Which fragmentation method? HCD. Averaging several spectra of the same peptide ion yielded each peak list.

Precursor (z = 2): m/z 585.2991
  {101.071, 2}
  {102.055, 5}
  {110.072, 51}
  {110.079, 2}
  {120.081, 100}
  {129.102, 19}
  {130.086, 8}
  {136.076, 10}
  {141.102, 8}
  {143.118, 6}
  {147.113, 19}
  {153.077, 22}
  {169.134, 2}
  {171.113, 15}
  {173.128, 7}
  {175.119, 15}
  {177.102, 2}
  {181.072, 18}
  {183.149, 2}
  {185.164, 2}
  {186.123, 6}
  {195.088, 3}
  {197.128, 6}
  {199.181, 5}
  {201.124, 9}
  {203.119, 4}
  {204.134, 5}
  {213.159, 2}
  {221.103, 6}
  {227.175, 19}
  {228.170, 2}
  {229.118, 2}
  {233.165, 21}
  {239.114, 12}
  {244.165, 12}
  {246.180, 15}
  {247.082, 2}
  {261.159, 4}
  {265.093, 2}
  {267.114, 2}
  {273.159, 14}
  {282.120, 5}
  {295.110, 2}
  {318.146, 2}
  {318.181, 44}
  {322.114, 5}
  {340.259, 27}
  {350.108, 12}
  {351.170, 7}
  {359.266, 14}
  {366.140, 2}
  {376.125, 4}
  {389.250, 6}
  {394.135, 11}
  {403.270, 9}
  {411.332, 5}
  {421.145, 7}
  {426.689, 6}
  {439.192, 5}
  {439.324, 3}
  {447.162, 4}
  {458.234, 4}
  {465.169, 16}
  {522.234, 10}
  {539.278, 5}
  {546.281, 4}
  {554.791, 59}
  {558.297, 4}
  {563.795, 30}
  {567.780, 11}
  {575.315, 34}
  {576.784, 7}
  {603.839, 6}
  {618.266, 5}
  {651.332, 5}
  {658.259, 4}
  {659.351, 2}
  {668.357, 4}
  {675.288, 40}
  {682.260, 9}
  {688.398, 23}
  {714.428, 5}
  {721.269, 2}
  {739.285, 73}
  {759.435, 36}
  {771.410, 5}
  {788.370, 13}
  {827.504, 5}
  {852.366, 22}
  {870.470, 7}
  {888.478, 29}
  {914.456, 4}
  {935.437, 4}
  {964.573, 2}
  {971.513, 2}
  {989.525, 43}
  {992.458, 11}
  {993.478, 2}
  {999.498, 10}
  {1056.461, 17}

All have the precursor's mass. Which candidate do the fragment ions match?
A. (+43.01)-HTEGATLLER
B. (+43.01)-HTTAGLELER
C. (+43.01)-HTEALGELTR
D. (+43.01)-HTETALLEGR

Candidate C: (+43.01)-HTEALGELTR.

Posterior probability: 99%
Peak annotations:
- Imm-H, 110.072
- y9, 989.525
- y7, 759.435
- y5, 575.315
- y8, 888.478
- y6, 688.398
- a1, 153.077
- b1, 181.072
- y1, 175.119
- p-NH3 2+, 576.784
- y8-H2O, 870.470
- y3, 389.250
- b2, 282.120
- Imm-E, 102.055
- y9-H2O, 971.513